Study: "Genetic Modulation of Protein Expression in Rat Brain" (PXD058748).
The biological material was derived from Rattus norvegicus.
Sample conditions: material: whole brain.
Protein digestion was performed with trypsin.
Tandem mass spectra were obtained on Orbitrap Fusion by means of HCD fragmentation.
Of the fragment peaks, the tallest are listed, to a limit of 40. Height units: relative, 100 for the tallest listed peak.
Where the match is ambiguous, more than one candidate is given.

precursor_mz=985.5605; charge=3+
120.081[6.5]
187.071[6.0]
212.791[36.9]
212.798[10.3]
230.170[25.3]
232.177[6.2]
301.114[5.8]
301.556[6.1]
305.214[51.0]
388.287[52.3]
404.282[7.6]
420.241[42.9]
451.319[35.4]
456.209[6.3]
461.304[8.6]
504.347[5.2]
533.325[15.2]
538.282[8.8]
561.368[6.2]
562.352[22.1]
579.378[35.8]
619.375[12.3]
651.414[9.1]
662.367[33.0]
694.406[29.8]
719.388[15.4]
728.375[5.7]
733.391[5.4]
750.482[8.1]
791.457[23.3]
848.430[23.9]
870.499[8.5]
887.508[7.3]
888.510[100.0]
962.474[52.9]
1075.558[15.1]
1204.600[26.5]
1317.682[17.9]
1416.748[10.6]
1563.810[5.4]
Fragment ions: 120.081 imm(F); 187.071 EG internal; 301.114 GEN internal; 305.214 cleaved tag; 420.241 b1; 451.319 y1; 504.347 AK(+304.21) internal; 533.325 b2; 561.368 y2-H2O; 562.352 y2-NH3; 579.378 y2; 651.414 FAK(+304.21) internal; 662.367 b3; 694.406 y3; 719.388 b4; 750.482 VFAK(+304.21) internal; 791.457 y4; 848.430 b5; 870.499 y5-H2O; 888.510 y5; 962.474 b6; 1075.558 b7; 1204.600 b8; 1317.682 b9; 1416.748 b10; 1563.810 b11
Putative peptide: (+304.21)-DLEGENIEIVFAK(+304.21)PPDQK(+304.21) [confident, 99%]
Modified residues: a TMTpro tag on the N-terminus, a TMTpro tag on K13 and a TMTpro tag on K18
Calculated monoisotopic mass: 2953.6582 Da
Matched intensity: 75%
Bonds covered: 16 of 17
Observed mass: 2953.660 Da
Residues whose order the peaks leave open: A12-K13